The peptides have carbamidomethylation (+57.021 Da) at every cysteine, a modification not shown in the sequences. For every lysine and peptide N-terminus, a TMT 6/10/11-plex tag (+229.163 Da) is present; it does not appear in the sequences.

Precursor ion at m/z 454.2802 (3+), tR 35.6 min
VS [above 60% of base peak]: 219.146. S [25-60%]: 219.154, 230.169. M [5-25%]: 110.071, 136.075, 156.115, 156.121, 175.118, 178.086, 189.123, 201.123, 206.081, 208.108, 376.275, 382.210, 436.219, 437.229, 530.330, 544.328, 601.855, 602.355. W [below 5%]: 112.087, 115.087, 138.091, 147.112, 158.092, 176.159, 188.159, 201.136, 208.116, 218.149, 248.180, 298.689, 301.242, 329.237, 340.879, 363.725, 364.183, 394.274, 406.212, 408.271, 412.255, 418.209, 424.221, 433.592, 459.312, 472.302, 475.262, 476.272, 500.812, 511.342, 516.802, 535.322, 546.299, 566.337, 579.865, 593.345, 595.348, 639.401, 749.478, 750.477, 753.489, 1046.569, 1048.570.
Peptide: VKEAGGSVR, 0.90
Theoretical neutral mass: 1359.8240 Da | Precursor error: -3.8 ppm | From protein: RRP15-like protein (Rrp15, Q9CYX7) | Precursor neutral mass: 1359.819 Da
Marked peaks: 175.12 [y1], 475.26 [y5], 546.30 [y6], 516.80 [y8^2], 329.24 [b1], 408.27 [b3^2], 472.30 [b5^2], 500.81 [b6^2], 544.33 [b7^2], 158.09 [y1-NH3], 535.32 [b7-H2O^2], 301.24 [a1], 112.09 [imm(R-NH3)], 230.17 [tag ion]

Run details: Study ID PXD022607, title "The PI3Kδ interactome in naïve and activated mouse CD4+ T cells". Sample origin: Mus musculus. The digesting enzyme was trypsin. The measurements used Q Exactive Plus as the mass spectrometer and HCD for fragmentation.